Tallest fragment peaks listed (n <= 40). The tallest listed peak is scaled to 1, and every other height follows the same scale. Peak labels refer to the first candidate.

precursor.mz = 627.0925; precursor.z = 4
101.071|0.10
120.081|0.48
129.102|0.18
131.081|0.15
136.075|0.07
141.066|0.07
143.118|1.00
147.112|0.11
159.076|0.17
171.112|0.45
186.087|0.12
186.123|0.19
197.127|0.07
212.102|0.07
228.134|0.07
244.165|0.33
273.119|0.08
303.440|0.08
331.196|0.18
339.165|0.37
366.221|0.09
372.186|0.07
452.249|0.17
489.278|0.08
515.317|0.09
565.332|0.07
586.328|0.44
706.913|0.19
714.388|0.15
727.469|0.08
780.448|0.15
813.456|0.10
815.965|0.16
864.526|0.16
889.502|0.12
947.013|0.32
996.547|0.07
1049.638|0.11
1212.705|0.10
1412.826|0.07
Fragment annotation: y1 +K at 147.112, y2 +P at 244.165, y3 +S at 331.196, y5 +AL at 515.317, y7 +LV at 727.469, y8 +H at 864.526, y9 +K(+57.02) at 1049.638, y10 +Y at 1212.705, y12 +SL at 1412.826, y12 2+ at 706.913, y13 2+ +F at 780.448, y14 2+ +A at 815.965, y15 2+ +F at 889.502, y16 2+ +D at 947.013, y17 2+ +V at 996.547, b2 +GL at 171.112, y1-H2O at 129.102, a2 at 143.118, internal AS-CO at 131.081, internal AS-H2O at 141.066, internal AS at 159.076, internal AN at 186.087, internal SAN at 273.119, internal SANV at 372.186, immonium F at 120.081, immonium Y at 136.075
Interpretation: GLASANVDFAFSLYK(+57.02)HLVALSPK
Assignment confidence: very likely, 90%
Elemental formula: C117H181N29O32
Theoretical neutral mass: 2504.3427 Da
Mass error: -0.7 ppm
Backbone bonds with an ion: 15 of 22
Measured neutral mass: 2504.341 Da
Order not fixed by the main ion series: G1-L2, A3-N6, S12-L13, L17-V18, A19-L20

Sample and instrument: Organisms in this study: Homo sapiens and Mycobacterium tuberculosis H37Rv. Sample details: material: exhaled breath condensate; extract: total protein, trypsin digest. Peptides were produced with trypsin as the protease. Acquisition instrument: Q Exactive HF-X.